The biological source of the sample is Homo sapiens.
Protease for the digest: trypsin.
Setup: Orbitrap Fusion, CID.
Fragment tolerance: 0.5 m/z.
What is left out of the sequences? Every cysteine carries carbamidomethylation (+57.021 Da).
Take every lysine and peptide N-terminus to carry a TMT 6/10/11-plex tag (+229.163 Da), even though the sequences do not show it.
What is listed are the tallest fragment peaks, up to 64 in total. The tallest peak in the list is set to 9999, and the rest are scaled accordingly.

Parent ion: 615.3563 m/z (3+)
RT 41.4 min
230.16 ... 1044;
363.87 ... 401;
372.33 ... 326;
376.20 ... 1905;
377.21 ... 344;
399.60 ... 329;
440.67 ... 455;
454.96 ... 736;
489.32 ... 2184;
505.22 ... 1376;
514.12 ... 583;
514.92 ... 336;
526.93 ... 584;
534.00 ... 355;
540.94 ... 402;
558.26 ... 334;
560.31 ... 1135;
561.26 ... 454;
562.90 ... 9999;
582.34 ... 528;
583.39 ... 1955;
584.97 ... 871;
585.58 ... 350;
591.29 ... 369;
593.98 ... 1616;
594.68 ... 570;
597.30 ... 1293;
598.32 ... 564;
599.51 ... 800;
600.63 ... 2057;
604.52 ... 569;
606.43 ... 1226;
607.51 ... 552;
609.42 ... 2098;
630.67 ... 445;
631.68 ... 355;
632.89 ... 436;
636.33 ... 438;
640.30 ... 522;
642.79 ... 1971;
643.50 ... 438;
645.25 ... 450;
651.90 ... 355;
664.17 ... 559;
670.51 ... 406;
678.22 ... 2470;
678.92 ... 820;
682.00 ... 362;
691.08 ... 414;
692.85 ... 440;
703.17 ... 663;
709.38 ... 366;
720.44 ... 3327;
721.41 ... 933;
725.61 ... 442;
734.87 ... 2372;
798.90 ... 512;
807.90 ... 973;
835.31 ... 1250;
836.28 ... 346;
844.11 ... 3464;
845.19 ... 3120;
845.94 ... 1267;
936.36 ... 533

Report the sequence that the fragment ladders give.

The neutral mass is 1843.047 Da for the 3+ precursor at m/z 615.3563.

y series | from C-terminus | start H2O + H+ (19.018):
y1 376.20: +357.18 = K(+229.16)
y2 489.32: +113.12 = L/I
y3 560.31: +70.99 = A
y4 720.44: +160.13 = C(+57.02)
y5 835.31: +114.87 = D
y6 936.36: +101.05 = T
Subtracting the last y ion from MH+: 907.69 = a gap of unknown composition

From these steps alone: <907.69>TDCALK. Read L as L or I.

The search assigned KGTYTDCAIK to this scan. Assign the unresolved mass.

- (tmt)-K(tmt)GTY: calculated 907.553, observed 907.69
Calculated mass 1843.048 Da; observed 1843.047 Da.

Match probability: 99%
Labelled peaks: 376.20 -> y(1), 489.32 -> y(2), 560.31 -> y(3), 720.44 -> y(4), 835.31 -> y(5), 936.36 -> y(6), 600.63 -> y(8)²⁺, 505.22 -> b(5)²⁺, 562.90 -> b(6)²⁺, 642.79 -> b(7)²⁺, 678.22 -> b(8)²⁺, 734.87 -> b(9)²⁺, 609.42 -> precursor-H2O³⁺, 377.21 -> y(1)+i, 561.26 -> y(3)+i, 721.41 -> y(4)+i, 836.28 -> y(5)+i